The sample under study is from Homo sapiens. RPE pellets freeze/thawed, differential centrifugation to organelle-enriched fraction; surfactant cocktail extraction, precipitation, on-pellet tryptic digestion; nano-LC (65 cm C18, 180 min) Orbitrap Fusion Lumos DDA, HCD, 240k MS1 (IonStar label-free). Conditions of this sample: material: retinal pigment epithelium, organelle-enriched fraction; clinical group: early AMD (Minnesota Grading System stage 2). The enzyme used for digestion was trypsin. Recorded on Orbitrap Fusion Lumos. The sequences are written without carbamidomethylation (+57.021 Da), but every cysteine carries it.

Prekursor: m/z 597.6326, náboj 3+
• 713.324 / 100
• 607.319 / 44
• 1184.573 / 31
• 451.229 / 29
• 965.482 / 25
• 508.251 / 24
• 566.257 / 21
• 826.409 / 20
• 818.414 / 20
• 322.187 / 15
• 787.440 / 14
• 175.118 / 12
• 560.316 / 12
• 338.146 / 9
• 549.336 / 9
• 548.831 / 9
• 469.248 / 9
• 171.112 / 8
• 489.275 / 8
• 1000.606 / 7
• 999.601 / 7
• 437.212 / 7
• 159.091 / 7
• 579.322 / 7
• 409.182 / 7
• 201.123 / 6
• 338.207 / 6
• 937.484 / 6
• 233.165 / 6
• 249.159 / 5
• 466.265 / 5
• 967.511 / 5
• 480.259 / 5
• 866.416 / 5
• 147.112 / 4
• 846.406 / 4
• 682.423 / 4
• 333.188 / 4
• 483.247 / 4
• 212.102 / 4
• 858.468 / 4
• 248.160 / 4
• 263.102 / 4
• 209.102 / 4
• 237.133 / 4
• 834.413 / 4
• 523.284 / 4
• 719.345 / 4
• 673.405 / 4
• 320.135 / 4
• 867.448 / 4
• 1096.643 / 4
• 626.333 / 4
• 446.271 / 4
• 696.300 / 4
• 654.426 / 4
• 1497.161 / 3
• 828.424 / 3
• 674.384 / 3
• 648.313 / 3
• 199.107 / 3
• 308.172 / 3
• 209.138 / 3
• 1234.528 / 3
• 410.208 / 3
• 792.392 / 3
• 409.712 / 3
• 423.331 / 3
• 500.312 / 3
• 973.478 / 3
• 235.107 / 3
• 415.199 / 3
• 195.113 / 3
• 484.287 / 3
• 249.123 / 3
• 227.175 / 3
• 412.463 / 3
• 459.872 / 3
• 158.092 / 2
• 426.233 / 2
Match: VAEAHVPNFIFDEFR
Probability correct: 98%
Other possibilities: none found
Intensity explained: 66%; Bonds covered: 11 of 14; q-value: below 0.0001; Taxon: Homo sapiens
Fragment assignments: 175.118 y1, 322.187 y2, 451.229 y3, 566.257 y4, 713.324 y5, 826.409 y6, 973.478 y7, 1184.573 y9, 846.406 y14++, 171.112 b2, 508.251 b5, 607.319 b6, 818.414 b8, 409.712 b8++, 965.482 b9, 483.247 b9++, 158.092 y1-NH3, 696.300 y5-NH3, 480.259 a5, 579.322 a6, 937.484 a9, 209.102 AH internal, 209.138 HV-CO internal, 212.102 PN internal, 235.107 FD-CO internal, 237.133 HV internal, 263.102 FD internal, 308.172 AHV internal, 320.135 EAH-H2O internal, 338.146 EAH internal, 409.182 AEAH internal, 437.212 EAHV internal